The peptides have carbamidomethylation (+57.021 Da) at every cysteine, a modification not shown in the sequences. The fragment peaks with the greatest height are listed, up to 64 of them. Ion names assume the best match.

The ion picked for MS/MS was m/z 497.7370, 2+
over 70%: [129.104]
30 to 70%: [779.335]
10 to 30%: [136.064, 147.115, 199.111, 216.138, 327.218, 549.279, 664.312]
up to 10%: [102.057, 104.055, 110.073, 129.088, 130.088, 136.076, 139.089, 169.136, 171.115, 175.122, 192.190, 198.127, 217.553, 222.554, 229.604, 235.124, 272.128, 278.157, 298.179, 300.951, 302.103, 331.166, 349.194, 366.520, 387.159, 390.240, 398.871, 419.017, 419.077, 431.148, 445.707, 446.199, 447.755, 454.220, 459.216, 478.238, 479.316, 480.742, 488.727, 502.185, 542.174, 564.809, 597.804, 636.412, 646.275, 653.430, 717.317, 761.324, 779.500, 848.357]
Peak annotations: 102.057 [immonium E] | 104.055 [immonium M] | 129.104 [y1-H2O+] | 130.088 [y1-NH3+] | 147.115 [y1+] | 198.127 [b2-H2O+] | 199.111 [b2-NH3+] | 216.138 [b2+] | 272.128 [AEA internal] | 278.157 [y2+] | 302.103 [DDA internal] | 331.166 [b3+] | 349.194 [y3+] | 387.159 [DAEA internal] | 431.148 [DDAE internal] | 445.707 [y8-NH3++] | 446.199 [b4+] | 454.220 [y8++] | 478.238 [y4+] | 488.727 [p-H2O++] | 549.279 [y5+] | 646.275 [b6+] | 664.312 [y6+] | 717.317 [b7+] | 761.324 [y7-H2O+] | 779.335 [y7+] | 848.357 [b8+]
Match: SKDDAEAMK
Posterior probability: 99%
Mods: none
Theoretical neutral mass: 993.4437 Da
Precursor error: +15.8 ppm
Intensity explained: 71%
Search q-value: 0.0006
Protein: Large ribosomal subunit protein bL12 (rplL, A0A2R7ZU75)
Position in protein: 100-108
Protein's organism: Carnobacterium divergens
Precursor neutral mass: 993.459 Da
Termini: one end was not made by the enzyme

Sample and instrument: Sample conditions: material: bacterial cells; medium: meat simulation medium; time: exponential growth phase. Peptides were produced with trypsin as the protease. Instrument: Q Exactive HF-X; fragmentation: HCD.